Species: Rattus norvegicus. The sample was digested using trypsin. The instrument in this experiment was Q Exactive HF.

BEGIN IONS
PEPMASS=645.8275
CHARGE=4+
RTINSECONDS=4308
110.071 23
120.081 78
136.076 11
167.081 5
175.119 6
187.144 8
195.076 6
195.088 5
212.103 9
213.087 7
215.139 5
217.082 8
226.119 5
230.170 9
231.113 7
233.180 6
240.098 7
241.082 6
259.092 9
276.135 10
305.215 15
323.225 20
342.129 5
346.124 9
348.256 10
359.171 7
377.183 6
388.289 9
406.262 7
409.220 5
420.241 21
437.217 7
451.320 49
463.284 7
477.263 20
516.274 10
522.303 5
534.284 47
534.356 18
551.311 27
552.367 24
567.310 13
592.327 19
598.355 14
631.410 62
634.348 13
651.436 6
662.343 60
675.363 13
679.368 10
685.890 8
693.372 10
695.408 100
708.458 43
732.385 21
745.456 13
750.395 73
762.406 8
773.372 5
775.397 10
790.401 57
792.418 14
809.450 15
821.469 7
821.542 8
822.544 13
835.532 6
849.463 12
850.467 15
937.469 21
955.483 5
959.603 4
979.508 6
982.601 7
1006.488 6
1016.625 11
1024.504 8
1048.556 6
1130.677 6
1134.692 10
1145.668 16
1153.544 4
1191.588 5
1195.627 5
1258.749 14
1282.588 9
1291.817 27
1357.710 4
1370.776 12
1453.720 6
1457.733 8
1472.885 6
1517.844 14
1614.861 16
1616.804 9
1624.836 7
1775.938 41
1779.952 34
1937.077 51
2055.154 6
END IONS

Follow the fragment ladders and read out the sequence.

Converting the precursor at m/z 645.8275 (4+) to neutral mass gives 2579.281 Da.

y ions: C-terminus first, starting mass water plus a proton (19.018):
y1 451.320: +432.302 = K(+304.21)
y2 598.355: +147.035 = M(+15.99)
y3 695.408: +97.053 = P
y4 809.450: +114.042 = N
Last y ion to MH+: 1770.84 = unidentified residues

With a proton (1.007) as the starting point, the b ladder from the N-terminus reads:
b1 420.241: +419.234 = D with the terminal +304.21
b2 477.263: +57.022 = G
b3 534.284: +57.021 = G
b4 662.343: +128.059 = Q
b5 790.401: +128.058 = Q
b6 937.469: +147.068 = F
b7 1024.504: +87.035 = S
b8 1153.544: +129.040 = E
b9 1282.588: +129.044 = E

The complement of y 809.450 lies 489.26 from b 1282.588: unidentified residues

What the steps support is (tmtpro)-DGGQQFSEE[489.26]NPM(ox)K(tmtpro); they leave the rest open.

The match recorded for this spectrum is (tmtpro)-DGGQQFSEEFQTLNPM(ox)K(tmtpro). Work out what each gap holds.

489.26 Da is FQTL, whose residues add up to 489.259.
The whole peptide comes to 2579.282 Da, against 2579.281 measured.

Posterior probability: 0.99
What each peak is:
120.081 → imm. F
305.215 → intact tag
346.124 → internal-SEE
359.171 → internal-FQT-18
377.183 → internal-FQT
420.241 → b1
451.320 → y1
477.263 → b2
516.274 → b3-18
534.284 → b3
534.356 → y2-64
598.355 → y2
631.410 → y3-64
634.348 → a4
662.343 → b4
695.408 → y3
745.456 → y4-64
762.406 → a5
773.372 → b5-17
790.401 → b5
792.418 → y4-17
809.450 → y4
937.469 → b6
1006.488 → b7-18
1024.504 → b7
1153.544 → b8
1282.588 → b9